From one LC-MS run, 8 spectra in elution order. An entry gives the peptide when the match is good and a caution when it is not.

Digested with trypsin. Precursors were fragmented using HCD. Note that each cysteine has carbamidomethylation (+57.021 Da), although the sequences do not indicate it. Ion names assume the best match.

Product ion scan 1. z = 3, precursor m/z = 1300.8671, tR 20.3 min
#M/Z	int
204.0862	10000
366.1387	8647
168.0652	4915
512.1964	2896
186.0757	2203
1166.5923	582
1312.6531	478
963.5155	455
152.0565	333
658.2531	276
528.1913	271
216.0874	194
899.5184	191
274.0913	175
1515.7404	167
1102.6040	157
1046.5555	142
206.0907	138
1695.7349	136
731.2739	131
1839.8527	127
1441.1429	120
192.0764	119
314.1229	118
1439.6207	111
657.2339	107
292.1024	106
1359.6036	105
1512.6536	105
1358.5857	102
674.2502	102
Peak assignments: no ion series assigned
What it could be: unknown

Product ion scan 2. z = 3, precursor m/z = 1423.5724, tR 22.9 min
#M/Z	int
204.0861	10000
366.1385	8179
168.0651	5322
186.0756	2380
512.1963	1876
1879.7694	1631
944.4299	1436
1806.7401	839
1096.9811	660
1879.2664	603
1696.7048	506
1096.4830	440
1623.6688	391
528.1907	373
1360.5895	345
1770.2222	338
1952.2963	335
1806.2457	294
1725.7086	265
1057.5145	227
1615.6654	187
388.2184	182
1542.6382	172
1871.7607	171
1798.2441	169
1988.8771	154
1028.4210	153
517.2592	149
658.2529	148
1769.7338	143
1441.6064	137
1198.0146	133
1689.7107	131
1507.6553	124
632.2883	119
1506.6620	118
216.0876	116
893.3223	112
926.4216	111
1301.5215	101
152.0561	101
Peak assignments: oxonium HexNAc-2H2O (168.0651); oxonium HexNAc-H2O (186.0756); oxonium HexNAc (204.0861); oxonium HexHexNAc (366.1385); y4 (388.2184); oxonium HexHexNAcFuc (512.1963); y5 (517.2592); oxonium Hex2HexNAc (528.1907); y6 (632.2883); y9-H2O (926.4216); y9 (944.4299); b9-NH3 (1028.4210); y10 (1057.5145); Y1 2+ (1096.4830); Y1 2+ iso1 (1096.9811); Y2 2+ (1198.0146); Y0 (1988.8771)
What it could be:
* WNNTGCQALPSQDEGPSK, glycosylated (about 2280 Da of glycan, composition uncertain) (0.90)

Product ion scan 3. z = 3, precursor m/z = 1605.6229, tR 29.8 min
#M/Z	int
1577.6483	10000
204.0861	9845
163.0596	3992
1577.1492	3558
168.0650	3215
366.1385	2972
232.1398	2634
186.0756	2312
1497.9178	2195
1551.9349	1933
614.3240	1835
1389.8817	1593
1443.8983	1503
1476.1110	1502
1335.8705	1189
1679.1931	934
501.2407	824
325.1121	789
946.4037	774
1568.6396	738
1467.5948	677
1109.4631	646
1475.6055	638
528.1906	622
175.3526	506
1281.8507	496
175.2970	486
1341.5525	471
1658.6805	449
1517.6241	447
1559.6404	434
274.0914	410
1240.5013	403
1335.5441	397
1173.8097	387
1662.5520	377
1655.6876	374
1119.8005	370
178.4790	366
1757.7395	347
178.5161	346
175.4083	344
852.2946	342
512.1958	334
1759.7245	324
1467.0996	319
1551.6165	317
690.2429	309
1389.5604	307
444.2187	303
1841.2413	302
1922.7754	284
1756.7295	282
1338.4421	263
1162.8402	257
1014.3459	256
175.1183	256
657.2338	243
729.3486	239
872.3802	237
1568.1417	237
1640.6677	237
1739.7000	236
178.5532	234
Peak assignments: no ion series assigned
What it could be: no peptide assigned

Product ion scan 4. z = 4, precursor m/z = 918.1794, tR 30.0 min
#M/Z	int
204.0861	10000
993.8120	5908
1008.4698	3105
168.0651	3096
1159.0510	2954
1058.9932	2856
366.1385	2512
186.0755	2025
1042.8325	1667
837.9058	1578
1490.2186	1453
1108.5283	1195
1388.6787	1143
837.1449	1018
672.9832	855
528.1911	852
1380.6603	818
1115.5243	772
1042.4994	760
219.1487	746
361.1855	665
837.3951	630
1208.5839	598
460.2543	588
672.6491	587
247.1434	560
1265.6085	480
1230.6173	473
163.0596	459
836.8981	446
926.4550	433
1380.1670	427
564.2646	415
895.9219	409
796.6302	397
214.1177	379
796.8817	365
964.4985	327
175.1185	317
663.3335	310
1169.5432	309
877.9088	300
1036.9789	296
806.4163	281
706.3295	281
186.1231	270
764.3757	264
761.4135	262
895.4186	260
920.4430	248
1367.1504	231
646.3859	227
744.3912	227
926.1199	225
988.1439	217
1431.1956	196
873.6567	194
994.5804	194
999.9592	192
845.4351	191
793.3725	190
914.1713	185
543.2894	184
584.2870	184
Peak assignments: oxonium HexNAc-2H2O (168.0651); y1 (175.1185); oxonium HexNAc-H2O (186.0755); y3-H2O 2+ (186.1231); oxonium HexNAc (204.0861); int(VN) (214.1177); a2 (219.1487); b2 (247.1434); b3 (361.1855); oxonium HexHexNAc (366.1385); b4 (460.2543); oxonium Hex2HexNAc (528.1911); b5-H2O (543.2894); y6 (646.3859); y17 3+ (672.6491); y17 3+ iso1 (672.9832); y18 3+ (706.3295); b7-NH3 (744.3912); b7 (761.4135); y7 (806.4163); Y3 4+ (836.8981); Y3 4+ iso1 (837.1449); Y3 4+ iso2 (837.3951); y14 2+ (837.9058); y15 2+ (895.4186); y15 2+ iso1 (895.9219); Y0 3+ (926.1199); Y0 3+ iso1 (926.4550); Y1 3+ (993.8120); y17-NH3 2+ (999.9592); y17 2+ (1008.4698); y18 2+ (1058.9932); y19 2+ (1108.5283); Y3 3+ (1115.5243); y20 2+ (1159.0510); Y4 3+ (1169.5432); y21 2+ (1208.5839); y22 2+ (1265.6085); Y0 2+ (1388.6787); Y1 2+ (1490.2186)
What it could be:
* FVNVTVTPEDQCRPNNVCTGVLTR, glycosylated (about 892 Da of glycan, composition uncertain), taking the precursor as the M+1 isotope peak (0.90)

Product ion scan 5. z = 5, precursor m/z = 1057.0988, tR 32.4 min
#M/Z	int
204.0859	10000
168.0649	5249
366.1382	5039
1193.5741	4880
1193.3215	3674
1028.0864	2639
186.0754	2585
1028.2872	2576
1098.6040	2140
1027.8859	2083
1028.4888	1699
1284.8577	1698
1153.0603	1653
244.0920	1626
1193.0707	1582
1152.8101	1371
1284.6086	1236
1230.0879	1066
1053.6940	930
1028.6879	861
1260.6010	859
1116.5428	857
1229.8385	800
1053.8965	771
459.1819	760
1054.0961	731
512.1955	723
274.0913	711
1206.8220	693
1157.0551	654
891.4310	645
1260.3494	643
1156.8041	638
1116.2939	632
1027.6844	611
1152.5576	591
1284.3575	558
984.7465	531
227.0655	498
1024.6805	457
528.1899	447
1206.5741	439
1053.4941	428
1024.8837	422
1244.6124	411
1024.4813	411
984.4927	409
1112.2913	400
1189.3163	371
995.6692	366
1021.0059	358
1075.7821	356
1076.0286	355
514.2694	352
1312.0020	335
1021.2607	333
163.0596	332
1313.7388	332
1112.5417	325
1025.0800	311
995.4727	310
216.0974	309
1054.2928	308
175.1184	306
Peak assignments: no ion series assigned
What it could be: not identified

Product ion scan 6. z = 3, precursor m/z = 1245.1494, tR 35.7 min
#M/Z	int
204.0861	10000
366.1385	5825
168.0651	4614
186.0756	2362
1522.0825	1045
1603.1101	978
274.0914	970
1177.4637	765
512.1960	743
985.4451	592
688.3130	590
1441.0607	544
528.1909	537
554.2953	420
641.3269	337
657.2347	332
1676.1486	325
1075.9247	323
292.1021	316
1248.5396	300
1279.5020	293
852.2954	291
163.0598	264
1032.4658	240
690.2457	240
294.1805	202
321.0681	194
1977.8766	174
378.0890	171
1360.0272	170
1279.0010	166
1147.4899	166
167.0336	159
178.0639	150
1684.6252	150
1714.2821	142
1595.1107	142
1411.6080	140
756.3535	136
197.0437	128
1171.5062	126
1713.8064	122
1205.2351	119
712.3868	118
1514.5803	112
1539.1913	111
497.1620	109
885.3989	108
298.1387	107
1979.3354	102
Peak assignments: oxonium HexNAc-2H2O (168.0651); oxonium HexNAc-H2O (186.0756); oxonium HexNAc (204.0861); y2 (294.1805); b2 (321.0681); oxonium HexHexNAc (366.1385); b3 (378.0890); oxonium Hex2HexNAc (528.1909); y4 (554.2953); y5 (641.3269); y6 (756.3535); y7 (885.3989); y8 (1032.4658); Y0 2+ (1075.9247); y9 (1147.4899); Y1 2+ (1177.4637); y10 (1248.5396); Y2 2+ (1279.0010); Y2 2+ iso1 (1279.5020); Y3 2+ (1360.0272); y11 (1411.6080); Y4 2+ (1441.0607); Y5 2+ (1522.0825)
What it could be:
* CCGFTNYTDFEDSPYFK, glycosylated (about 1582 Da of glycan, composition uncertain), taking the precursor as the M+1 isotope peak (0.90)

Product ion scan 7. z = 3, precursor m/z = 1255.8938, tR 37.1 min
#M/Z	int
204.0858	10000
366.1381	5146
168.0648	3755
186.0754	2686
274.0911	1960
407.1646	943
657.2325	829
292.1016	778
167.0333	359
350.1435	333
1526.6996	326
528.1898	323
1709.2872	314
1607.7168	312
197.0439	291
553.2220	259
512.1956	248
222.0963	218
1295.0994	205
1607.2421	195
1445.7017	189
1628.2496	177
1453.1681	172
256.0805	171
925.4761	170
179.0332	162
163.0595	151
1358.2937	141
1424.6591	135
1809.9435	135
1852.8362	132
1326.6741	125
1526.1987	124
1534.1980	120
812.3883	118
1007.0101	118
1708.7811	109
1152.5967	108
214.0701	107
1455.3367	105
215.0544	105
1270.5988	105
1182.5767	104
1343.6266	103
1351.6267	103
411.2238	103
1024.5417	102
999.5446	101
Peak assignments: oxonium HexNAc-2H2O (168.0648); oxonium HexNAc-H2O (186.0754); oxonium HexNAc (204.0858); oxonium HexHexNAc (366.1381); y3 (411.2238); oxonium HexHexNAcFuc (512.1956); oxonium Hex2HexNAc (528.1898); y6 (812.3883); y7 (925.4761); Y1 2+ (1007.0101); y8 (1024.5417); y9 (1152.5967); Y4 2+ (1270.5988); Y5 2+ (1351.6267); Y0 (1809.9435)
What it could be:
* LNDTTLQVLNTWYTK with an N-glycan of about 1956 Da, composition not settled (0.90)

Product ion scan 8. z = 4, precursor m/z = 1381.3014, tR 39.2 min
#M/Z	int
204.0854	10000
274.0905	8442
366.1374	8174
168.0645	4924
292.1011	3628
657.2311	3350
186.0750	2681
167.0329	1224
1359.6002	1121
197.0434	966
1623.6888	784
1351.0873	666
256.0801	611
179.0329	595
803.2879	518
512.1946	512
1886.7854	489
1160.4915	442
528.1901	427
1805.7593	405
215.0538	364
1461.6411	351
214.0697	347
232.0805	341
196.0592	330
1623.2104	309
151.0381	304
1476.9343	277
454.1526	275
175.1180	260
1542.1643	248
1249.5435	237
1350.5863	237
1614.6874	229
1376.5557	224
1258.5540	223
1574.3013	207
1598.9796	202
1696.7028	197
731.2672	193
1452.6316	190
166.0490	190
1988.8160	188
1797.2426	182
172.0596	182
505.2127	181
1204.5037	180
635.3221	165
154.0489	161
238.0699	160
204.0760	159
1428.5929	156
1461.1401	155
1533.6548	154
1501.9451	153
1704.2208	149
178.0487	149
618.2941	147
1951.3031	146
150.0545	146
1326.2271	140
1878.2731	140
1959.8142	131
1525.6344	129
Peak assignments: oxonium HexNAc-2H2O (168.0645); y1 (175.1180); oxonium HexNAc-H2O (186.0750); oxonium HexNAc (204.0854); oxonium NeuAc-H2O (274.0905); oxonium NeuAc (292.1011); oxonium HexHexNAc (366.1374); b4-NH3 (505.2127); oxonium HexHexNAcFuc (512.1946); oxonium Hex2HexNAc (528.1901); b5-NH3 (618.2941); b5 (635.3221); oxonium HexHexNAcNeuAc (657.2311); y9 (1160.4915); Y1 2+ (1359.6002); y11 (1376.5557); Y2 2+ (1461.1401); Y2 2+ iso1 (1461.6411); Y3 2+ (1542.1643); Y4 2+ (1623.2104); Y5 2+ (1704.2208)
What it could be:
* QQQHLFGSNVTDCSGNFCLFR, carrying an N-glycan of composition HexNAc5Hex6Fuc1NeuAc3 (+3007.058 Da) at an undetermined site (0.90)